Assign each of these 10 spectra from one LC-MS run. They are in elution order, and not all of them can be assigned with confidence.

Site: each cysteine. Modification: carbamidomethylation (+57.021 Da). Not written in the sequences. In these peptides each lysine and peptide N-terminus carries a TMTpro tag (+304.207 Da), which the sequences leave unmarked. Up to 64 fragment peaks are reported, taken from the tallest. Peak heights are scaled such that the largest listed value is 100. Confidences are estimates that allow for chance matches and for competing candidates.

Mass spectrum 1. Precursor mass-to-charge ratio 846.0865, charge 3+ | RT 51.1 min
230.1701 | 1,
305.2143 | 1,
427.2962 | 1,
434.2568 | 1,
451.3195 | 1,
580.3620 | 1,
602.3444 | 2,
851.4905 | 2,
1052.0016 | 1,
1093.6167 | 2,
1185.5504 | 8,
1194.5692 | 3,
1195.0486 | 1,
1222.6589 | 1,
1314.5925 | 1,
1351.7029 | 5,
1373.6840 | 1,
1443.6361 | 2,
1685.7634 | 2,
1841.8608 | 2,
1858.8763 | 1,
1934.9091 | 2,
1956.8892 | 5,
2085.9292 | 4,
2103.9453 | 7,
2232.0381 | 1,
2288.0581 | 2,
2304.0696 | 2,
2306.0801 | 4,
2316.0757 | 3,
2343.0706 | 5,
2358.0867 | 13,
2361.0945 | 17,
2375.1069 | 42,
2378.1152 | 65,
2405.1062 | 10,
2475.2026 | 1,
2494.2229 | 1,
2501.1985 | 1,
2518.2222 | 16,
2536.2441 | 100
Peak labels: 451.32 y1, 580.36 y2, 851.49 y4, 1093.62 y6, 1222.66 y7, 1351.70 y8, 1052.00 y15++, 434.26 b1, 1185.55 b8, 1314.59 b9, 1443.64 b10, 1685.76 b12, 1841.86 b13, 1956.89 b14, 2085.93 b15, 2536.24 p, 305.21 intact tag
Best match: EAINQGMDEELERDEK with a sodium ion in place of a proton (+21.982 Da) (unlocalised) (0.40); else something else (0.60)
Measured neutral mass: 2535.238 Da

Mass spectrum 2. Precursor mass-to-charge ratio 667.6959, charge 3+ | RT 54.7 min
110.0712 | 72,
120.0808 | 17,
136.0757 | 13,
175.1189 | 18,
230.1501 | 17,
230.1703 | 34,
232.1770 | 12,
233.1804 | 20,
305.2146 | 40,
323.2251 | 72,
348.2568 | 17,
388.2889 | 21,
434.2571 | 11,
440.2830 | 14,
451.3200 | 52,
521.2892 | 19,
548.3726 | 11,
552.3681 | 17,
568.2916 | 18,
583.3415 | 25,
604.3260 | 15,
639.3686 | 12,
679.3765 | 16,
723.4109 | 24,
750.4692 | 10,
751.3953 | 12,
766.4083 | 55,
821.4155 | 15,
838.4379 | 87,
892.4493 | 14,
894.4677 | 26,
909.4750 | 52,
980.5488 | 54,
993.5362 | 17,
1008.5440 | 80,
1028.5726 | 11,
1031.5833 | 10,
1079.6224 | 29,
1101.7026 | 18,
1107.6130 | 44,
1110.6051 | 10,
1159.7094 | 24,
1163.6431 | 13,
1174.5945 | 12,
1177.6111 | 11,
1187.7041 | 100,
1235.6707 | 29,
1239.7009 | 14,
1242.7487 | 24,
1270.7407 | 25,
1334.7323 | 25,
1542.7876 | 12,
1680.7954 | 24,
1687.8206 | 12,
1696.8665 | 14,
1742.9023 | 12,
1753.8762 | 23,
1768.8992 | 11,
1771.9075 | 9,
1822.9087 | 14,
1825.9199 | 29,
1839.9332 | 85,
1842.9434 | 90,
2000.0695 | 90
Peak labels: 451.32 y1, 679.38 y3, 766.41 y4, 894.47 y5, 993.54 y6, 1163.64 y8, 723.41 b3, 838.44 b4, 909.48 b5, 1008.54 b6, 1107.61 b7, 1235.67 b8, 821.42 b4-NH3, 892.45 b5-NH3, 980.55 a6, 1079.62 a7, 120.08 imm(F), 305.21 intact tag
Best match: RFDDAVVQSD(-h2o)MK (0.85); else something else (0.15)
Cleavages seen: 8 of 11; Measured neutral mass: 2000.066 Da

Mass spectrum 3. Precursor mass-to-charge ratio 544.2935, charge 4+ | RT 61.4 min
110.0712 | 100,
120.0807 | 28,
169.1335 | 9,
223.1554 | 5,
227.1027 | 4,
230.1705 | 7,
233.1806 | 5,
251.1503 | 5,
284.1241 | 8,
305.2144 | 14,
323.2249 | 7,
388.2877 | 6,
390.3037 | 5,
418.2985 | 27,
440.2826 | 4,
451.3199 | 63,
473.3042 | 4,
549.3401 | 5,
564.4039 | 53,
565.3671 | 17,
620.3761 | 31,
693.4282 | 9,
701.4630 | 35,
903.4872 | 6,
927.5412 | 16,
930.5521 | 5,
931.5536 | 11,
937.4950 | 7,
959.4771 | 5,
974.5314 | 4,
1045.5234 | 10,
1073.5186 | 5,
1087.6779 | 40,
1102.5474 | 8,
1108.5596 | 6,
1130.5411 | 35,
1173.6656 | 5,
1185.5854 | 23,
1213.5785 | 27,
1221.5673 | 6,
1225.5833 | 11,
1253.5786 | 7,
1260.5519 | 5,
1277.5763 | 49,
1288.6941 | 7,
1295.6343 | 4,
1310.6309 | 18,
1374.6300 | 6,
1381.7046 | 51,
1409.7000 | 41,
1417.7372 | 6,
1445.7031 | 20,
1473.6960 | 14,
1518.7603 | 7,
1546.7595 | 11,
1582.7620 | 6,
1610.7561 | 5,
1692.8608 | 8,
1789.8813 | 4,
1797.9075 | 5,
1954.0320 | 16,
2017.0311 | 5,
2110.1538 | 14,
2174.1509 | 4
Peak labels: 451.32 y1, 564.40 y2, 701.46 y3, 418.30 b1, 565.37 b2, 693.43 b3, 959.48 b5, 1073.52 b6, 1130.54 b7, 1277.58 b8, 1374.63 b9, 1473.70 b10, 1610.76 b11, 1288.69 y9-CH4SO, 1417.74 y10-CH4SO, 1692.86 y12-CH4SO, 1213.58 b8-CH4SO, 1260.55 b8-NH3, 1310.63 b9-CH4SO, 1409.70 b10-CH4SO, 1546.76 b11-CH4SO, 390.30 a1, 1045.52 a6, 1102.55 a7, 1445.70 a10, 1582.76 a11, 2174.15 p, 223.16 internal HL-CO, 251.15 internal HL, 110.07 imm(H), 120.08 imm(F), 305.21 intact tag
Best match: LFQEDNGM(ox)PVHLK with a sodium ion in place of a proton (+21.982 Da) (unlocalised) (0.85); else something else (0.15)
Measured neutral mass: 2173.145 Da

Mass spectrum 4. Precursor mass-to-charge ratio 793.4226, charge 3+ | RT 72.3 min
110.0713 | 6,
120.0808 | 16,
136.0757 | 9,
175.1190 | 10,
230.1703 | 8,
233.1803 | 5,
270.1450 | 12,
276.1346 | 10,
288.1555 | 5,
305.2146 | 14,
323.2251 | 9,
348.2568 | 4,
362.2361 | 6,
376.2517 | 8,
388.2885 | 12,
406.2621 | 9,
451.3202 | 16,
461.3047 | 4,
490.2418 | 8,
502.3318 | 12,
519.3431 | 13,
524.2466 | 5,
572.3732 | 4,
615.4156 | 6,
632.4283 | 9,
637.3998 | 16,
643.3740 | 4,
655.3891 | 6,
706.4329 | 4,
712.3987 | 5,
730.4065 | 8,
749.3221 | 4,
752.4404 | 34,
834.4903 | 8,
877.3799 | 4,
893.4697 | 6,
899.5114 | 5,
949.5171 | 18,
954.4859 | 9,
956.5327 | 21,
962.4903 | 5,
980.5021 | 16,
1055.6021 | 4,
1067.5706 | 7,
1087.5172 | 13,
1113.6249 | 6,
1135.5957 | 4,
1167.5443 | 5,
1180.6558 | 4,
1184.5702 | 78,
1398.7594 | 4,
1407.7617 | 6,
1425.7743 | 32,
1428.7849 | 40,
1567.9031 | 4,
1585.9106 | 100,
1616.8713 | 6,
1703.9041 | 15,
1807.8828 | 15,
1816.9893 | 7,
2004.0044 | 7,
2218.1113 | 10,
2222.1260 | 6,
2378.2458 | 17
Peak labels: 175.12 y1, 655.39 y6, 752.44 y7, 899.51 y8, 956.53 y9, 1055.60 y10, 362.24 b1, 643.37 b4, 730.41 b5, 893.47 b6, 980.50 b7, 712.40 b5-H2O, 962.49 b7-H2O, 120.08 imm(F), 136.08 imm(Y), 305.21 intact tag
Best match: GPPSSYSPSTGVGFPPAQALR as its M+1 isotope (0.99)
Cleavages seen: 11 of 20; Measured neutral mass: 2377.246 Da (M+1 peak)

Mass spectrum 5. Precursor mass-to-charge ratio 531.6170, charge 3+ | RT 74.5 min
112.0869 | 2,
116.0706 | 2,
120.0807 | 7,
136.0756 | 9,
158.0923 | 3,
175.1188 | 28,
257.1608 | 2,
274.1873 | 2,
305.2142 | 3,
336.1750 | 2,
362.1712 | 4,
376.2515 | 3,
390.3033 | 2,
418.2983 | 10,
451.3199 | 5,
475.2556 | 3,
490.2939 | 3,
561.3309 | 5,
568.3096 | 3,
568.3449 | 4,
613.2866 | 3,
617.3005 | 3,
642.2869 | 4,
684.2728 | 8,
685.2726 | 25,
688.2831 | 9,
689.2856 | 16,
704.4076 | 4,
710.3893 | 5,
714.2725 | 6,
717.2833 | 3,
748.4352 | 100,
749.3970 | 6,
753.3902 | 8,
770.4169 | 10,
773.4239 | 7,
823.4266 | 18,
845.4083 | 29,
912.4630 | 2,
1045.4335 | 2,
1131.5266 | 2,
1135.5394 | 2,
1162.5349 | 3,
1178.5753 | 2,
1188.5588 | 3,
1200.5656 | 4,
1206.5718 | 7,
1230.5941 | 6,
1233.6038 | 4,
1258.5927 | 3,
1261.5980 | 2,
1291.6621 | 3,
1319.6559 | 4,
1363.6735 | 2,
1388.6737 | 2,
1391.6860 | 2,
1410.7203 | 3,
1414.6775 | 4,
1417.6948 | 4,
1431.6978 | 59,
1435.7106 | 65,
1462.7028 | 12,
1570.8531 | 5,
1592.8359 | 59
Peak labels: 175.12 y1, 274.19 y2, 748.44 y6, 376.25 b1, 490.29 b3, 561.33 b4, 845.41 b6, 1206.57 b9, 1319.66 b10, 158.09 y1-NH3, 257.16 y2-NH3, 1200.57 y11-NH3, 1188.56 b9-H2O, 1178.58 a9, 1291.66 a10, 1592.84 p, 362.17 internal PYT, 475.26 internal PYTL, 112.09 imm(R-NH3), 120.08 imm(F), 136.08 imm(Y), 305.21 intact tag
Best match: AGGAFDPYTLVR + a sodium ion in place of a proton (+21.982 Da) (site open) (0.90)
Measured neutral mass: 1591.829 Da

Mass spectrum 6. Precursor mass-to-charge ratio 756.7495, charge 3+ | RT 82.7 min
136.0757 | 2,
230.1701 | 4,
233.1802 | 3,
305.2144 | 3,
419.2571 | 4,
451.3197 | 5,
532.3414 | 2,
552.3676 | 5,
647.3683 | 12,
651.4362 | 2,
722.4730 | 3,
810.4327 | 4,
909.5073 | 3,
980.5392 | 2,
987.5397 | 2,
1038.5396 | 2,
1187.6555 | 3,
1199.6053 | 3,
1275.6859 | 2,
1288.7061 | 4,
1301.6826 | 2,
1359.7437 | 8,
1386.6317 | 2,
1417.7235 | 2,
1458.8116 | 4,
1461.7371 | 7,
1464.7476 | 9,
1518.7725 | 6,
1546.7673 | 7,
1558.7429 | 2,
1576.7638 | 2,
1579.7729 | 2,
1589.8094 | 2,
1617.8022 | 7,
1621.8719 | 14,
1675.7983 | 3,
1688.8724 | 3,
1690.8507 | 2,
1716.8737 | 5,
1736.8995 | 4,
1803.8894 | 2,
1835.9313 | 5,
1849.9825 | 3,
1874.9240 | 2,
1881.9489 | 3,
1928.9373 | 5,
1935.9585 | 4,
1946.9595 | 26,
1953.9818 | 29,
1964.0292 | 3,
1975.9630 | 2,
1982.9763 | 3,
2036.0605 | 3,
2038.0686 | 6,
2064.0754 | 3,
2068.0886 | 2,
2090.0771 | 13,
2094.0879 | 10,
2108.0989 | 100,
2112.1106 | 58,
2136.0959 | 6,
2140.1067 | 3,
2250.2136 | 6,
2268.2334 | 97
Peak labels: 451.32 y1, 552.37 y2, 651.44 y3, 722.47 y4, 987.54 y6, 1187.66 y8, 1288.71 y9, 1359.74 y10, 1458.81 y11, 1621.87 y12, 1736.90 y13, 1849.98 y14, 419.26 b1, 532.34 b2, 647.37 b3, 810.43 b4, 909.51 b5, 980.54 b6, 1546.77 b11, 1617.80 b12, 1716.87 b13, 1518.77 a11, 1589.81 a12, 1688.87 a13, 2268.23 p, 136.08 imm(Y), 305.21 intact tag
Best match: NLDYVATSINEAVTK and a sodium ion in place of a proton (+21.982 Da), position not fixed by the fragments (0.90)
Measured neutral mass: 2267.227 Da

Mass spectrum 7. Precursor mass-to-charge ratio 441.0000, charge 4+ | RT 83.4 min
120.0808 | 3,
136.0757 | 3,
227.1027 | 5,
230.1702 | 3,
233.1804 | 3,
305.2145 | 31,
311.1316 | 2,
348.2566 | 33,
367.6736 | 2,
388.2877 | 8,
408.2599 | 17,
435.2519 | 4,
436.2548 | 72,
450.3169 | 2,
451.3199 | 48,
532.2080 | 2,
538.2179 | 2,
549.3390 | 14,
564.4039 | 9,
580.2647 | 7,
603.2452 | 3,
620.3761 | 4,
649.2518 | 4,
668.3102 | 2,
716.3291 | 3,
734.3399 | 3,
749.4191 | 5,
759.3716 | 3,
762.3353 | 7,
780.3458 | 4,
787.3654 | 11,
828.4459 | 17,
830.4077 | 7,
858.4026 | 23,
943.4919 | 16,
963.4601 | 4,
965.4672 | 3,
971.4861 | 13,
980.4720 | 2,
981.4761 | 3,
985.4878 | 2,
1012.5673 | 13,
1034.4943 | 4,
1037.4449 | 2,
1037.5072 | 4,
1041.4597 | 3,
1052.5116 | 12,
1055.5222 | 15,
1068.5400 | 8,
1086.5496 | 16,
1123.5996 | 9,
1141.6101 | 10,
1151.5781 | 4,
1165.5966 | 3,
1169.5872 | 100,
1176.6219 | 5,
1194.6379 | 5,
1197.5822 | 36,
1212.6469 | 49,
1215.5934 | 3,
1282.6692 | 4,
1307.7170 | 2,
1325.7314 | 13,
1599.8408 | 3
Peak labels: no assignments
Best match: no peptide assigned
Measured neutral mass: 1759.971 Da

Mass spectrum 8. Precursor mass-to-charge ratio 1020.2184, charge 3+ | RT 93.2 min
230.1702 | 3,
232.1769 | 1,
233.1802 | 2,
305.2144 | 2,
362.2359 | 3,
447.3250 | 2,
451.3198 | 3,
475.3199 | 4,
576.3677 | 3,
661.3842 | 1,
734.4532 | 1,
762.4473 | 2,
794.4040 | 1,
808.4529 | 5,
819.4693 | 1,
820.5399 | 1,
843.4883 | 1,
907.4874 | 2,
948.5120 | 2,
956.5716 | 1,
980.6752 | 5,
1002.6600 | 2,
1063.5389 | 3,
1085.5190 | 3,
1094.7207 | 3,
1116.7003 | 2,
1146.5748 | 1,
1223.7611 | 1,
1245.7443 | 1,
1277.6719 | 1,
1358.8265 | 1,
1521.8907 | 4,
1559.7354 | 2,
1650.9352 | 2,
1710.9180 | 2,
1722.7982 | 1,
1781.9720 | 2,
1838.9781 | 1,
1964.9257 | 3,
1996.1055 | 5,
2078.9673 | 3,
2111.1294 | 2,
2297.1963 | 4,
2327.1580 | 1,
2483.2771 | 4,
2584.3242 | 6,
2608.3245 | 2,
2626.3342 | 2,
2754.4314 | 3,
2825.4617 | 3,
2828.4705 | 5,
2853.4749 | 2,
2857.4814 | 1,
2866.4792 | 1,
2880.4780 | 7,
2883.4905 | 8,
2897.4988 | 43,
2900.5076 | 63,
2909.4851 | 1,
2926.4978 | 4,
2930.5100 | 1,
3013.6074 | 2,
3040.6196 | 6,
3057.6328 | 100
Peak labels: 451.32 y1, 980.68 y3, 1094.72 y4, 1223.76 y5, 1650.94 y8, 1781.97 y9, 1996.11 y11, 2111.13 y12, 2297.20 y14, 2483.28 y15, 2584.32 y16, 362.24 b1, 475.32 b2, 576.37 b3, 762.45 b4, 819.47 b5, 948.51 b6, 1063.54 b7, 1277.67 b9, 1559.74 b11, 1722.80 b12, 1964.93 b14, 2078.97 b15, 2608.32 b17, 1146.57 b8-H2O, 447.33 a2, 734.45 a4, 305.21 intact tag
Best match: GITWGEDTLMEYLENPKK with a sodium ion in place of a proton (+21.982 Da); the site is not settled (0.90)
Measured neutral mass: 3057.633 Da

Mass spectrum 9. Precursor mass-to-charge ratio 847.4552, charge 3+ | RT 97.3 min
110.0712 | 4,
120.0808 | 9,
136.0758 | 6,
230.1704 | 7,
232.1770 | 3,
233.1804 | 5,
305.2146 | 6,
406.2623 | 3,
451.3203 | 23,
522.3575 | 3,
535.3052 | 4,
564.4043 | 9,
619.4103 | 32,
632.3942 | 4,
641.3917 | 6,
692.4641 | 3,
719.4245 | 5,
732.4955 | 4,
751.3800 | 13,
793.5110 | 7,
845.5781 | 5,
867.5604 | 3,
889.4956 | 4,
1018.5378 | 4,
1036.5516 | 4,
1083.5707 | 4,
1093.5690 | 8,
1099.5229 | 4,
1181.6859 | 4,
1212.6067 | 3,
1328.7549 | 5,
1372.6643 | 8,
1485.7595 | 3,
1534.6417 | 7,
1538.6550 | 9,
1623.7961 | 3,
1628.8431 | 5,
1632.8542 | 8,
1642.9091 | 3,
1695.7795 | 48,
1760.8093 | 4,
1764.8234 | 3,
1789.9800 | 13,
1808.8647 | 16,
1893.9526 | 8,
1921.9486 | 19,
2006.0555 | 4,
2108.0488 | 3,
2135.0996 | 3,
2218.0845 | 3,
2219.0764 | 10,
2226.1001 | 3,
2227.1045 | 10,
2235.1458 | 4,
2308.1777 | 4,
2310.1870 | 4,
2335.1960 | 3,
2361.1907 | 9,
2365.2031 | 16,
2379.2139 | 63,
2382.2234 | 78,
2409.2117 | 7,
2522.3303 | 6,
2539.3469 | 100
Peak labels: 451.32 y1, 522.36 y2, 619.41 y3, 732.50 y4, 845.58 y5, 1181.69 y8, 1328.75 y9, 1642.91 y12, 1789.98 y13, 2006.06 y15, 2135.10 y16, 406.26 b1, 535.31 b2, 751.38 b4, 1099.52 b7, 1212.61 b8, 1695.78 b12, 1808.86 b13, 1921.95 b14, 1893.95 a14, 120.08 imm(F), 305.21 intact tag
Best match: TETDFSNLFAQDLLPAK with a sodium ion in place of a proton (+21.982 Da); the site is not settled (0.90)
Measured neutral mass: 2539.344 Da

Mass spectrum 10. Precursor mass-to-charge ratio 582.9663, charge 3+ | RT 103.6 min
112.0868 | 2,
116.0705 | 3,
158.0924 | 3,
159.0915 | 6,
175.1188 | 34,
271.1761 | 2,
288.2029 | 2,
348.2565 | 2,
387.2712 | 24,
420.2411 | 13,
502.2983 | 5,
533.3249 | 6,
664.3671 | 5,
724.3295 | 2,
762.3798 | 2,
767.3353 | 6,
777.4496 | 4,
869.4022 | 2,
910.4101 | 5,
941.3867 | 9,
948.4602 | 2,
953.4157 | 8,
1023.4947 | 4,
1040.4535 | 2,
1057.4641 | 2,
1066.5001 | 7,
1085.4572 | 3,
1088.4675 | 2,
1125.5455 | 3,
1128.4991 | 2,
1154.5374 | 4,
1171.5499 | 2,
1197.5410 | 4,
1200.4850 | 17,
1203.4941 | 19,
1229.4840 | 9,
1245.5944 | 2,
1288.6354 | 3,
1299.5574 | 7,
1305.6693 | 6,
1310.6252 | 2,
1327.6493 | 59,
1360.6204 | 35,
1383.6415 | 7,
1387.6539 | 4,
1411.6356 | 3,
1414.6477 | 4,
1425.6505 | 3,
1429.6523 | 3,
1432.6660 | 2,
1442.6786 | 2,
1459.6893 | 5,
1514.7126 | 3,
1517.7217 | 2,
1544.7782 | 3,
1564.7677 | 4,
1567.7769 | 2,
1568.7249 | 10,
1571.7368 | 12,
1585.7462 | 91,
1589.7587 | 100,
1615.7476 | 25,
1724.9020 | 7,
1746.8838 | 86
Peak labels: 175.12 y1, 288.20 y2, 387.27 y3, 502.30 y4, 1327.65 y10, 420.24 b1, 533.32 b2, 664.37 b3, 777.45 b4, 1245.59 b7, 1360.62 b8, 1459.69 b9, 158.09 y1-NH3, 271.18 y2-NH3, 767.34 y6-NH3, 953.42 y7-NH3, 1066.50 y8-NH3, 1197.54 y9-NH3, 1310.63 y10-NH3, 1746.88 p, 112.09 imm(R-NH3), 159.09 imm(W)
Best match: DLMLWMEDVIR with a sodium ion in place of a proton (+21.982 Da); the site is not settled (0.90)
Measured neutral mass: 1745.877 Da

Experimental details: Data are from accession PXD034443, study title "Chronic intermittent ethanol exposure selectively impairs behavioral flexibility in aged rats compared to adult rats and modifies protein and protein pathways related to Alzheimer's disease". Source organism: Rattus norvegicus. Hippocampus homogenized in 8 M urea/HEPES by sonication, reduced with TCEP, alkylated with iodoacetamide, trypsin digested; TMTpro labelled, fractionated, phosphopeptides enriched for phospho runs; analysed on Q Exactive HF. For digestion, trypsin was used. The instrument used was Q Exactive HF.